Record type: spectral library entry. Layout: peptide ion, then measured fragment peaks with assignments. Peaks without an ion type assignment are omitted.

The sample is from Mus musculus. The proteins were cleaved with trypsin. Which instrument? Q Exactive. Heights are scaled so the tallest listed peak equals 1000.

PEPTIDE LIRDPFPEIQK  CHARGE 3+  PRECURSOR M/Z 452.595
- 199.180 → 245 = a2
- 227.175 → 44 = b2
- 249.655 → 233 = b4++
- 257.161 → 196 = y2-H2O
- 258.144 → 289 = y2-NH3
- 275.172 → 174 = y2
- 298.184 → 56 = b5++
- 307.679 → 243 = y5++
- 340.188 → 209 = int(PEI)
- 383.274 → 53 = b3
- 388.256 → 205 = y3
- 498.301 → 345 = b4
- 517.304 → 69 = y4
- 595.357 → 422 = b5
- 614.350 → 1000 = y5
- 714.430 → 322 = a6
- 742.431 → 248 = b6
Certainty: almost certain, 99%

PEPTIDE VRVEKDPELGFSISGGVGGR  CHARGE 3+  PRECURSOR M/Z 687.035
- 175.119 → 520 = y1
- 258.144 → 82 = int(ISG)
- 289.162 → 98 = y3
- 484.290 → 117 = b4
- 502.272 → 329 = y6
- 533.796 → 140 = b9++
- 589.301 → 1000 = y7
- 679.354 → 147 = b12++
- 702.387 → 394 = y8
- 709.388 → 117 = b6-H2O
- 727.408 → 444 = b6
- 789.418 → 723 = y9
- 936.485 → 153 = y10
- 993.506 → 903 = y11
Certainty: almost certain, 99%

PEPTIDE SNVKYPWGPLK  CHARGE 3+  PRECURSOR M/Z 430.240
- 159.091 → 507 = W immonium
- 174.087 → 30 = a2
- 185.055 → 148 = b2-NH3
- 202.082 → 447 = b2
- 260.196 → 71 = y2
- 301.152 → 53 = b3
- 341.158 → 72 = int(PWG)
- 349.204 → 78 = y6++
- 357.249 → 350 = y3
- 391.233 → 64 = int(VKY)
- 412.218 → 156 = b4-NH3
- 414.270 → 1000 = y4
- 574.298 → 79 = b5-H2O
- 575.288 → 221 = b5-NH3
- 592.304 → 232 = b5
- 600.349 → 393 = y5
- 672.329 → 61 = b6-NH3
- 697.404 → 603 = y6
- 860.467 → 371 = y7
- 988.570 → 55 = y8
Certainty: almost certain, 99%